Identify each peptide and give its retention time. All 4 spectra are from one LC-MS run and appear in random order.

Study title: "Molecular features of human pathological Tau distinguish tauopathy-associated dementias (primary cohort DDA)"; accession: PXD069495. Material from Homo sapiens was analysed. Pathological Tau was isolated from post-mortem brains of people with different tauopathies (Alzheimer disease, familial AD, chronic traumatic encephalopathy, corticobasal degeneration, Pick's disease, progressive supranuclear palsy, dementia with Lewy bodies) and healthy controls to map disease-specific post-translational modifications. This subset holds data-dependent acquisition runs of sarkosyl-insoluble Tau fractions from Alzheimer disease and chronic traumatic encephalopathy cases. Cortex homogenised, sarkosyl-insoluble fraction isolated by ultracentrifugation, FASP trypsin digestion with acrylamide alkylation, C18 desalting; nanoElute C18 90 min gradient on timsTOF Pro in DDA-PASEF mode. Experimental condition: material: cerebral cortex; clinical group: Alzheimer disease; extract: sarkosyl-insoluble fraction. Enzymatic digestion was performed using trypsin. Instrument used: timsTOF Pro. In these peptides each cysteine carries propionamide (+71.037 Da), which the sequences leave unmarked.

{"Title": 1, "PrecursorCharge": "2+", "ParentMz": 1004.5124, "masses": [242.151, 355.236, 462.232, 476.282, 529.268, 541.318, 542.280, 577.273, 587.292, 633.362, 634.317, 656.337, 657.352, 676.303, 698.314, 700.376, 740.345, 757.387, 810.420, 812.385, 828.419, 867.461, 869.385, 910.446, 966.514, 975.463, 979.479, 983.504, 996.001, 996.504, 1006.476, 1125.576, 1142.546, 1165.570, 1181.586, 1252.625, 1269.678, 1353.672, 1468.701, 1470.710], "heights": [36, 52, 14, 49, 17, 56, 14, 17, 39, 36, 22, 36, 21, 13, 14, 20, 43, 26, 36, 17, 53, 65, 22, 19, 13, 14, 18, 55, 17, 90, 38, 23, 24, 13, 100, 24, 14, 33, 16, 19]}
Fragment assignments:
476.282 y(4)
242.151 b(2) +LQ
355.236 b(3) +I
541.318 b(4) +W
656.337 b(5) +D
757.387 b(6) +T
828.419 b(7) +A
1142.546 b(10) +GQE
810.420 b(7)-H2O
996.001 precursor-NH3++
Proposed peptide: LQIWDTAGQESFRSITR
ID confidence: 99%
Could also be: none
Retention time: 76.7 min

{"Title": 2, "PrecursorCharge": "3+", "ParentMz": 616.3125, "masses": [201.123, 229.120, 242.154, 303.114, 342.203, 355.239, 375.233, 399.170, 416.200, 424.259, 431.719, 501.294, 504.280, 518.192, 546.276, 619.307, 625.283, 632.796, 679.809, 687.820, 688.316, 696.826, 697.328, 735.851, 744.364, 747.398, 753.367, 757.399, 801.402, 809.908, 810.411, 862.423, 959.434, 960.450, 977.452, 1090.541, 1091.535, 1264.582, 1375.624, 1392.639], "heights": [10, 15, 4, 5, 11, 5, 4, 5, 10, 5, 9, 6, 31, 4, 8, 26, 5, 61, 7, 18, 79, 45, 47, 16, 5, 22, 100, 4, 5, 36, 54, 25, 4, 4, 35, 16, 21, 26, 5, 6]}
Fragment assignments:
375.233 y(3) +SIR
504.280 y(4) +E
619.307 y(5) +D
747.398 y(6) +K
862.423 y(7) +D
431.719 y(7)++
977.452 y(8) +D
1090.541 y(9) +L
1264.582 y(10) +C
632.796 y(10)++
1392.639 y(11) +Q
696.826 y(11)++
753.367 y(12)++ +L
809.908 y(13)++ +I
229.120 b(2) +DL
342.203 b(3) +I
757.399 b(6) +LQC
959.434 y(8)-H2O
1375.624 y(11)-NH3
687.820 y(11)-H2O++
688.316 y(11)-NH3++
744.364 y(12)-H2O++
801.402 y(13)-NH3++
201.123 a(2)
303.114 internal QC
518.192 internal CLDD
697.328 y(11)++ iso1
810.411 y(13)++ iso1
Proposed peptide: DLILQCLDDKDESIR
ID confidence: 99%
Could also be: none
Retention time: 66.0 min

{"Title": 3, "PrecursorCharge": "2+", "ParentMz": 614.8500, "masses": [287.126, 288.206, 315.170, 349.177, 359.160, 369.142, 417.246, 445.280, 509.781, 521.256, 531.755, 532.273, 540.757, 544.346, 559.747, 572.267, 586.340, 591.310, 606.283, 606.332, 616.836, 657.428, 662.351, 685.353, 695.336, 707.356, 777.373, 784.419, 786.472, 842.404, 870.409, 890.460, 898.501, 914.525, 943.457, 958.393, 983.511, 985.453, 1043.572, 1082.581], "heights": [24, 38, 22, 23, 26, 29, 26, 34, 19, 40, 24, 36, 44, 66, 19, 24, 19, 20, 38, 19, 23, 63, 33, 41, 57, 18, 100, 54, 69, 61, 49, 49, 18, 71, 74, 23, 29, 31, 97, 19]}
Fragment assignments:
445.280 y(4)
544.346 y(5) +V
657.428 y(6) +L
786.472 y(7) +E
914.525 y(8) +Q
1043.572 y(9) +E
586.340 y(10)++ +K
315.170 b(3) +GKE
572.267 b(5) +QE
685.353 b(6) +L
784.419 b(7) +V
983.511 b(9) +QA
1082.581 b(10) +V
606.332 precursor-NH3++
Proposed peptide: GKEQELVQAVK
ID confidence: 99%
Could also be: none
Retention time: 25.8 min

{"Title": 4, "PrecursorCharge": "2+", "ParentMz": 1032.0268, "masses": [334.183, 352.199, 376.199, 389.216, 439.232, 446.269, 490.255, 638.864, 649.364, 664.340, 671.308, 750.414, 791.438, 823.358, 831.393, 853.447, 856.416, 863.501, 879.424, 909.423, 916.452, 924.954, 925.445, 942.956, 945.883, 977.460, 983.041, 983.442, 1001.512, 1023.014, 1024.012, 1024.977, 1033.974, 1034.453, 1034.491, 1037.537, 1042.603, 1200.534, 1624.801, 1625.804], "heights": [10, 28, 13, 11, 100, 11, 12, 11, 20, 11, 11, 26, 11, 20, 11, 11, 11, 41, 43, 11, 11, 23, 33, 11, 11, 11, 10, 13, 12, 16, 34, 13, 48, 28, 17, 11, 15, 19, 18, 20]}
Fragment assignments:
389.216 y(4)
490.255 y(5) +T
879.424 y(8) +PEY
1200.534 y(10) +CF
1624.801 y(14)
856.416 y(15)++ +S
924.954 y(16)++ +H
352.199 b(3) +ITH
439.232 b(4) +S
649.364 b(6) +PL
750.414 b(7) +T
863.501 b(8) +I
1037.537 b(9) +C
916.452 y(16)-NH3++
334.183 b(3)-H2O
1023.014 precursor-H2O++
1625.804 y(14) iso1
Proposed peptide: ITHSPLTICFPEYTGANK
ID confidence: 99%
Could also be: none
Retention time: 66.2 min